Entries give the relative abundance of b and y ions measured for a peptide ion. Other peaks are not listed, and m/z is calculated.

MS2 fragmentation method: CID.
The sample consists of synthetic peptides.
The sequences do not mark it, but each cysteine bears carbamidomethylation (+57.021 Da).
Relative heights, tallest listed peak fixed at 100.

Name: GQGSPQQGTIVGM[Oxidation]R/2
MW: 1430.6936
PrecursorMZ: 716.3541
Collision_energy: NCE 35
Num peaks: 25
322.154 2 y2
330.141 6 b4
379.176 37 y3
478.244 35 y4
503.261 1 y9++
551.787 100 y10++
555.252 5 b6
591.328 16 y5
595.303 12 y11++
623.814 31 y12++
683.311 10 b7
687.843 2 y13++
692.376 10 y6
740.332 2 b8
749.397 44 y7
841.380 3 b9
877.456 27 y8
954.464 11 b10
1005.515 4 y9
1053.532 20 b11
1102.567 58 y10
1110.554 2 b12
1189.599 2 y11
1246.621 8 y12
1257.589 5 b13

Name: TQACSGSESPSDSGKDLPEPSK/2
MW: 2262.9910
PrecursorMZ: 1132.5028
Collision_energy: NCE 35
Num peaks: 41
331.198 10 y3
460.240 2 y4
548.213 3 b5
557.293 34 y5
605.235 3 b6
670.377 35 y6
692.267 2 b7
722.352 3 y14++
785.404 15 y7
786.873 7 y15++
797.818 1 b16++
821.309 9 b8
854.360 2 b17++
858.900 1 y17++
902.416 3 y18++
908.341 10 b9
913.499 4 y8
967.408 3 b19++
970.520 13 y9
982.431 13 y19++
1015.934 1 b20++
1017.950 32 y20++
1057.552 100 y10
1059.450 8 b21++
1092.426 6 b11
1172.579 8 y11
1207.453 34 b12
1259.611 7 y12
1294.485 6 b13
1356.664 89 y13
1443.696 61 y14
1479.602 6 b15
1572.739 11 y15
1594.629 58 b16
1659.771 7 y16
1707.713 66 b17
1716.792 16 y17
1803.824 11 y18
1804.765 2 b18
1933.808 46 b19
1963.855 2 y19

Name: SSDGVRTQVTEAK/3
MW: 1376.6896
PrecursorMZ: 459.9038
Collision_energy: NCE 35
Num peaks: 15
147.113 3 y1
175.071 8 b2
218.150 6 y2
290.098 2 b3
347.120 1 b4
416.201 2 b8++
446.188 2 b5
448.240 12 y4
466.762 6 y8++
516.259 5 b10++
544.807 19 y10++
547.309 3 y5
580.781 3 b11++
602.289 100 b6
645.836 7 y12++

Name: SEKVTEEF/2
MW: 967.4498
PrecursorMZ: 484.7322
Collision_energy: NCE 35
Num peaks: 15
166.086 41 y1
217.082 13 b2
295.129 11 y2
337.671 3 b6++
345.177 7 b3
402.193 28 b7++
424.171 9 y3
441.216 4 y7++
444.245 14 b4
525.219 9 y4
545.293 21 b5
624.288 12 y5
674.336 33 b6
752.383 33 y6
803.378 100 b7

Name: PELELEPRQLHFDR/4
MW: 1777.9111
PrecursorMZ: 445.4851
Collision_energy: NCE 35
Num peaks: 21
175.119 3 y1
227.103 7 b2
287.640 2 y4++
290.146 1 y2
340.187 3 b3
356.861 100 y8+++
437.214 23 y3
469.229 4 b4
480.585 3 y11+++
518.279 29 y12+++
534.789 24 y8++
535.607 4 b13+++
546.788 3 b9++
561.293 4 y13+++
574.273 2 y4
582.313 3 b5
599.310 5 y9++
603.330 3 b10++
655.852 19 y10++
711.356 9 b6
720.373 10 y11++

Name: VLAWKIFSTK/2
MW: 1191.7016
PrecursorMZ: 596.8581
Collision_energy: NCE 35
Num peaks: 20
213.160 17 b2
248.160 4 y2
284.197 10 b3
298.176 2 y5++
335.193 12 y3
362.224 1 y6++
455.263 11 y7++
470.276 7 b4
473.281 2 b8++
482.261 19 y4
490.782 100 y8++
547.324 47 y9++
711.455 9 b6
723.440 40 y6
858.524 9 b7
909.519 38 y7
945.556 3 b8
980.556 68 y8
1046.603 5 b9
1093.641 2 y9